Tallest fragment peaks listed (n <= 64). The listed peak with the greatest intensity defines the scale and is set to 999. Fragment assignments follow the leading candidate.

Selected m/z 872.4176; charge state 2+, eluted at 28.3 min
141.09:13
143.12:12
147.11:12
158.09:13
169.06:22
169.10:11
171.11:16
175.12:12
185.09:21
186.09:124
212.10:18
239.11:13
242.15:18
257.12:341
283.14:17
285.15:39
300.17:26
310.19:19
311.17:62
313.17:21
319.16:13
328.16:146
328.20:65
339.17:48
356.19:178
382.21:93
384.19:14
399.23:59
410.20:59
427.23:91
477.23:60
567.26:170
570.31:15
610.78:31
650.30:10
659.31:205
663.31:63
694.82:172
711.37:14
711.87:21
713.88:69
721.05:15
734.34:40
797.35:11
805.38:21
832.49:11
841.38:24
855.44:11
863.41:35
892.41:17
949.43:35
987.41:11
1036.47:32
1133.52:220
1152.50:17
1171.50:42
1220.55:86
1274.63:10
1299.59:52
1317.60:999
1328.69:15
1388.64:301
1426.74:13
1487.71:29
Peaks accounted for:
int. AV-CO 143.12
y1 147.11
a2 158.09
b2-NH3 169.06
int. AP 169.10
int. AV 171.11
int. PS 185.09
b2 186.09
b3-H2O 239.11
int. AVA 242.15
b3 257.12
int. NAV 285.15
y3 319.16
a4 328.20
b4-NH3 339.17
b4 356.19
a5 399.23
b5-NH3 410.20
b5 427.23
y5 477.23
y12++ 567.26
y13++ 610.78
y14-H2O++ 650.30
y14++ 659.31
y6 663.31
y15++ 694.82
y7 734.34
y8 805.38
parent-H2O++ 863.41
y9 892.41
y10 949.43
y11 1036.47
y12 1133.52
y13 1220.55
y14-H2O 1299.59
y14 1317.60
y15 1388.64
y16 1487.71
Ranking:
1) ANAVAPSPSGSAAWGTGDK - 99%
PTMs: none
Formula: C74H114N22O27
Calculated monoisotopic mass: 1742.8224 Da
Precursor mass error: -1.0 ppm
Share of listed intensity explained: 83%
Cleavages seen: 15 of 18
Protein's organism: Arabidopsis thaliana
Precursor neutral mass: 1742.821 Da

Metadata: The sample comes from Arabidopsis thaliana. Conditions of this sample: material: cell suspension culture; extract: GSrhino affinity purification, on-bead digest. Cleavage enzyme: trypsin. Run on Q Exactive.